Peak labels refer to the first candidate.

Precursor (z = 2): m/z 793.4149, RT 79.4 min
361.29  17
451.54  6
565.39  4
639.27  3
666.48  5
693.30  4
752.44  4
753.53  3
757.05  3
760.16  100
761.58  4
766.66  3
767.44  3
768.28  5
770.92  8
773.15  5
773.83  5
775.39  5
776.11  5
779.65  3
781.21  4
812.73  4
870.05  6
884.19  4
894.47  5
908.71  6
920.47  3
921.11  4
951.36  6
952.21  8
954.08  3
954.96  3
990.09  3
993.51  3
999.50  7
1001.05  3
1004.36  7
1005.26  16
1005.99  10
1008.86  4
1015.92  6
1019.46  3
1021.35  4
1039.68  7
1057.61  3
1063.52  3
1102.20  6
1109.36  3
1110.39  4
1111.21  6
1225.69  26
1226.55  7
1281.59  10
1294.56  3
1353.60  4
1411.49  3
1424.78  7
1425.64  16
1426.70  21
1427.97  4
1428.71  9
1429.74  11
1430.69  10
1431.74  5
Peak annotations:
- 361.29: y3+
- 565.39: b2+
- 666.48: b3+
- 908.71: b5+
- 920.47: y8+
- 1039.68: b6+
- 1225.69: b8+
- 1226.55: b8+ isotope
Top hit: (+304.21)-PYTEIMADSVR
Match confidence: very strong, 99%
Alternative assignments: none found
Chemical formula: C63[13C]7H113N15[15N]2O22S | Calculated mass: 1584.8142 Da | Intensity explained: 15% | Protein match: Cytochrome P450 4A12A (Cyp4a12a, Q91WL5) | Protein's organism: Mus musculus | Neutral mass: 1584.815 Da | Residues the ladder does not order: P1-Y2, E4-I5, A7-D8, S9-R11

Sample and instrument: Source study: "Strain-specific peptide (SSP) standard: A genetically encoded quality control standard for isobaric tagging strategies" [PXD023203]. Source species: Mus musculus. Sample conditions: material: liver; mixed channels: liver from 8 mouse strains (129S1/SvImJ, A/J, C57BL/6J, CAST/EiJ, NOD/ShiLtJ, NZO/HlLtJ, PWK/PhJ, WSB/EiJ). The enzyme used for digestion was trypsin. The mass spectrometer used was Orbitrap Eclipse, with CID as the fragmentation method. Fragment m/z values are accurate only to about 0.5.